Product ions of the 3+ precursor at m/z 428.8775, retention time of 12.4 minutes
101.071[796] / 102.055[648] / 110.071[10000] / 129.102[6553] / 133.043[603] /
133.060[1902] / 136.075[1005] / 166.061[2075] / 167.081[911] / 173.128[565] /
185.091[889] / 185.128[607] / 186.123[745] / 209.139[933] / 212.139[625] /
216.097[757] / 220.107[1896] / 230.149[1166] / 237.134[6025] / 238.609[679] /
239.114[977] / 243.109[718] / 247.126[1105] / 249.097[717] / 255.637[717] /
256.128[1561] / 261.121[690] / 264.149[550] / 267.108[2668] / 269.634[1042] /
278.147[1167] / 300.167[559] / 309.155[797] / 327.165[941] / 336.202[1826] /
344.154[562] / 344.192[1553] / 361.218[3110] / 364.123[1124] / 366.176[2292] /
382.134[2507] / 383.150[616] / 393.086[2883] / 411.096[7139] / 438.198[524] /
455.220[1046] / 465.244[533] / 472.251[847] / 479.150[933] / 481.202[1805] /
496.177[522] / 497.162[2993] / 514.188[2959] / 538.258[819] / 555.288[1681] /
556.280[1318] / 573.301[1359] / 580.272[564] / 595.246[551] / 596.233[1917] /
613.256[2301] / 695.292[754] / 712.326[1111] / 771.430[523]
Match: KTNQTVVHEDN
Reliability: 99%
Could also be: none
Modified residues: none | Calculated mass: 1283.6106 Da | Precursor error: +0.1 ppm | Backbone bonds with an ion: 7 of 10 | Protein's organism: Bacillus subtilis | Neutral mass: 1283.611 Da | Termini: one end was not made by the enzyme
Identified fragments:
- imm Q, 101.071
- imm E, 102.055
- imm H, 110.071
- y1+, 133.060
- b2-H2O+, 212.139
- b2+, 230.149
- b5-H2O++, 278.147
- b3-NH3+, 327.165
- int VVH, 336.202
- int TNQ, 344.154
- b3+, 344.192
- int HED-H2O, 364.123
- int VHE, 366.176
- int HED, 382.134
- b4-NH3+, 455.220
- int VVHE, 465.244
- b4+, 472.251
- int VHED, 481.202
- y4-H2O+, 496.177
- y4-NH3+, 497.162
- y4+, 514.188
- b5-H2O+, 555.288
- b5+, 573.301
- y5-H2O+, 595.246
- y5-NH3+, 596.233
- y5+, 613.256
- y6-NH3+, 695.292
- y6+, 712.326
- b7+, 771.430

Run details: Taxon: Bacillus subtilis subsp. subtilis str. 168. Proteins were cut into peptides with trypsin. Peptide fragmentation: HCD.